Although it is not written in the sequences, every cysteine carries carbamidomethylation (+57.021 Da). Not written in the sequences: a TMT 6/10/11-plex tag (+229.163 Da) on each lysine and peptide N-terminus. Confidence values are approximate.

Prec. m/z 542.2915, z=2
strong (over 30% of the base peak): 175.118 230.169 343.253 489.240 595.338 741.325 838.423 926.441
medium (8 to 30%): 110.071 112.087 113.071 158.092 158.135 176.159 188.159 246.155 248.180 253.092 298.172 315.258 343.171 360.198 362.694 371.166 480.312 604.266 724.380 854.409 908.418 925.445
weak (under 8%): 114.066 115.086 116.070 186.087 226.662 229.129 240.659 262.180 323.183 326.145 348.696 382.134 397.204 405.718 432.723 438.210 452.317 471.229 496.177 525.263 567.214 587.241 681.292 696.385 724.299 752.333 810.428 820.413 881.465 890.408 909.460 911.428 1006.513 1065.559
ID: LHDENAR, confident
Mods: only the fixed ones
Theoretical neutral mass: 1082.5672 Da
Precursor mass error: +1.2 ppm
Share of listed intensity explained: 66%
Bond coverage: 6 of 6
Protein match: FERM domain-containing protein (NEMVEDRAFT_v1g247943, A7SXF9)
Protein's organism: Nematostella vectensis
Residues whose order the peaks leave open: none
Interpreted peaks: {"175.118": "y1+", "246.155": "y2+", "360.198": "y3+", "489.240": "y4+", "604.266": "y5+", "741.325": "y6+", "371.166": "y6++", "343.253": "b1+", "480.312": "b2+", "595.338": "b3+", "724.380": "b4+", "362.694": "b4++", "838.423": "b5+", "909.460": "b6+", "158.092": "y1-NH3+", "229.129": "y2-NH3+", "343.171": "y3-NH3+", "471.229": "y4-H2O+", "587.241": "y5-NH3+", "724.299": "y6-NH3+", "820.413": "b5-H2O+", "315.258": "a1+", "452.317": "a2+", "696.385": "a4+", "810.428": "a5+", "881.465": "a6+", "186.087": "int. NA", "253.092": "int. HD", "382.134": "int. HDE", "496.177": "int. HDEN", "110.071": "H immonium", "112.087": "R-NH3 immonium", "230.169": "intact tag"}

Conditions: The biological source of the sample is Nematostella vectensis. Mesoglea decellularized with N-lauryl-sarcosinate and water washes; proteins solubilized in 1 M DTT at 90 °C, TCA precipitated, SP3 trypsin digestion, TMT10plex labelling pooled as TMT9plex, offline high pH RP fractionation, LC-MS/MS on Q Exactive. Peptides were produced with trypsin as the protease. The instrument in this experiment was Q Exactive.